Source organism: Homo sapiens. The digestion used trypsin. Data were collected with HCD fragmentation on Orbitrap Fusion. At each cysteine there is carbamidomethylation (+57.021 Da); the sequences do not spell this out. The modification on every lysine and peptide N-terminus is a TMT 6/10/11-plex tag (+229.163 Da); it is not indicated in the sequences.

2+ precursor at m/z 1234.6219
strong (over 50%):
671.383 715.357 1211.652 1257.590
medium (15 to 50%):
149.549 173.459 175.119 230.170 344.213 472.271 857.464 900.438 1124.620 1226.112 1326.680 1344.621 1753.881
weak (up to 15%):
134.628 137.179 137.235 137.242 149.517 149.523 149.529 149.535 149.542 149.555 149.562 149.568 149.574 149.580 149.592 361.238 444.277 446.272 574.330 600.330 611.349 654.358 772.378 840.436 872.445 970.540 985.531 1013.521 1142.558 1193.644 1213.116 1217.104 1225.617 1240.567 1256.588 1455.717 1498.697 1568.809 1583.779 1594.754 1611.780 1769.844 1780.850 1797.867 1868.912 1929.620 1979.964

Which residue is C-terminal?
It is arginine (R).

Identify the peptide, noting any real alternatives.
NQQDGQLEDSPGLWPGAGTIR - 99%

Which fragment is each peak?
y12 1211.65 | b4 715.36 | b9 1257.59 | y7 671.38 | precursor-NH3 2+ 1226.11 | y17 1753.88 | y11 1124.62 | b6 900.44 | b10 1344.62 | whole tag 230.17 | y8 857.46 | b2 472.27 | y1 175.12 | b1 344.21 | y13 1326.68 | b8 1142.56 | precursor-H2O 2+ 1225.62 | b3 600.33 | b14 1797.87 | b7 1013.52 | y14 1455.72 | b13 1611.78 | a6 872.45 | y15 1568.81 | y7-NH3 654.36 | y18 1868.91 | b9-NH3 1240.57 | a2 444.28 | b5 772.38 | y8-NH3 840.44 | y4 446.27 | a13 1583.78 | y6 574.33 | b12 1498.70 | y12-H2O 1193.64 | a7 985.53 | b13-NH3 1594.75 | y9 970.54

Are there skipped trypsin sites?
Missed cleavages: none.

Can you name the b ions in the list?
b1, b2, b3, b4, b5, b6, b7, b8, b9, b10, b12, b13 and b14.

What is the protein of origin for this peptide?
Mannose-1-phosphate guanylyltransferase regulatory subunit alpha (GMPPA, Q96IJ6), residues 201 to 221.